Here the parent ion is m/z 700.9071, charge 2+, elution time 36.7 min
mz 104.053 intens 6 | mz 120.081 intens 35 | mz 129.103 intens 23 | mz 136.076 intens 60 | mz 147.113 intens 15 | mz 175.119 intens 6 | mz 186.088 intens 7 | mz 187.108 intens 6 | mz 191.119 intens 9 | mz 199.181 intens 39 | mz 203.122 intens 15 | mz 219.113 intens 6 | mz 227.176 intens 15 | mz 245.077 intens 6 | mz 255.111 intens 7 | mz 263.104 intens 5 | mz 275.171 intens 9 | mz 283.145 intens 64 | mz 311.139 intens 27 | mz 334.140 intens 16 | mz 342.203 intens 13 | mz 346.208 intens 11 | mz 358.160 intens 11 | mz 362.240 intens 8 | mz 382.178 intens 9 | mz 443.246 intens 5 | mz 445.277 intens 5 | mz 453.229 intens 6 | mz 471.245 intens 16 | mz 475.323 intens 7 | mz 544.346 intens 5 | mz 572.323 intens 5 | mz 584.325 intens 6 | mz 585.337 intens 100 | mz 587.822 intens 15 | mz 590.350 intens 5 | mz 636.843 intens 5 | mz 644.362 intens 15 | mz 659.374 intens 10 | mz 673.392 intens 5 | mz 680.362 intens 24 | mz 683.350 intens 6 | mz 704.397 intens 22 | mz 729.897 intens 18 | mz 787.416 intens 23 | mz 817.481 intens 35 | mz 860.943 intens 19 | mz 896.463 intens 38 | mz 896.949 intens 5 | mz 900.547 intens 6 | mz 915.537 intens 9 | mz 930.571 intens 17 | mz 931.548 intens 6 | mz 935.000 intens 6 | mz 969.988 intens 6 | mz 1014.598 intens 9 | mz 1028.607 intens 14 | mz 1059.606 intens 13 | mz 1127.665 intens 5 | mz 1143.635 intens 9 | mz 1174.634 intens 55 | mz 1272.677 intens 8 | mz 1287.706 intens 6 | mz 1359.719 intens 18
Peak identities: y1 = 147.113 | y3 = 362.240 | y4 = 475.323 | y5 = 590.350 | y6 = 704.397 | y7 = 817.481 | y8 = 930.571 | y9 = 1059.606 | y10 = 1174.634 | y10(2+) = 587.822 | y11 = 1287.706 | y11(2+) = 644.362 | b2 = 227.176 | b3 = 342.203 | b4 = 471.245 | b5 = 584.325 | y1-H2O = 129.103 | b4-H2O = 453.229 | a2 = 199.181 | LDE internal = 358.160
Ranking:
- LLDELLNDLSKK, probability 0.99
Chemical formula: C62H109N15O21 | Calculated mass: 1399.7922 Da | Precursor error: +5.3 ppm | Protein: O-phosphoseryl-tRNA(Sec) selenium transferase (spcS, Q6LZM9) | Stretches of unproven order: S10-K11
Likely also present: YFAFDVSEENLKDVVAGAK, charge 3, m/z 701.36; its peaks: y3 = 275.171 | b2 = 311.139 | y4 = 346.208 | b3 = 382.178 | y5 = 445.277 | y6 = 544.346 | y7 = 659.374 | y9 = 900.547 | y10 = 1014.598 | y11 = 1143.635 | y12 = 1272.677 | y13 = 1359.719

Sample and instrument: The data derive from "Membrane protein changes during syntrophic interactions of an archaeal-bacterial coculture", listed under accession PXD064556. Organisms in this study: Nitratidesulfovibrio vulgaris str. Hildenborough and Methanococcus maripaludis S2. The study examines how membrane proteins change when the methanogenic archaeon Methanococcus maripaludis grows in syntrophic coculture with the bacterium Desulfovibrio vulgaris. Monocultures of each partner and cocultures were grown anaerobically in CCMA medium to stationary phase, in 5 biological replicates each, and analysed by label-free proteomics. Experimental condition: treatment: monoculture; material: whole cells; medium: CCMA medium, anaerobic, 37 °C; time: stationary phase. The proteins had been digested by trypsin. Instrument = Orbitrap Exploris 480; fragmentation = HCD.